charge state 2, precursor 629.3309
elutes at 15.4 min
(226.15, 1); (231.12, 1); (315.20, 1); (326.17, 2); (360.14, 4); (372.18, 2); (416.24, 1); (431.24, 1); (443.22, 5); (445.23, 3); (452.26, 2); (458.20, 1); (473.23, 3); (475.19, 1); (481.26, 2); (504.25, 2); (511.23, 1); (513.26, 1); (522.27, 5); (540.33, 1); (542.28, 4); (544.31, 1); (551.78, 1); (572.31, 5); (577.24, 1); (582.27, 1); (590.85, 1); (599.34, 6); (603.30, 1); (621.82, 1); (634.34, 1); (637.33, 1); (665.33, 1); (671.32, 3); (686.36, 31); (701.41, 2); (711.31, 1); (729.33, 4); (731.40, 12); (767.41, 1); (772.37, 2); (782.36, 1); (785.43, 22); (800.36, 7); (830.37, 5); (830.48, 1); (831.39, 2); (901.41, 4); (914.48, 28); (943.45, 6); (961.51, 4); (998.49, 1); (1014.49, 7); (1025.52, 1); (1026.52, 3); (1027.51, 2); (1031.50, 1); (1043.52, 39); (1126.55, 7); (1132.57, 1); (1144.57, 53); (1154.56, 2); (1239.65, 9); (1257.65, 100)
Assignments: y3 = 315.20, y4 = 452.26, y5 = 599.34, y6 = 686.36, y7 = 785.43, y8 = 914.48, y9 = 1043.52, y9^2 = 522.27, y10 = 1144.57, b4 = 473.23, b8 = 943.45, b9 = 1014.49, y2-H2O = 226.15, y7-H2O = 767.41, y9-H2O = 1025.52, y9-H2O^2 = 513.26, y10-H2O = 1126.55, b3-H2O = 326.17, a4 = 445.23, prec = 1257.65, internal TEE = 360.14
Top hit: ITEEVSFHAPK
Match probability: 99%
Mods: none | Mass error: +5.7 ppm | Explained intensity: 75% | Measured neutral mass: 1256.647 Da | Order not shown by the fragments: P10-K11

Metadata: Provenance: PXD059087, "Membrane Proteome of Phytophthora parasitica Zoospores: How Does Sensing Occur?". The specimen is from Phytophthora nicotianae. Digestion: trypsin. Instrument of acquisition: timsTOF Pro.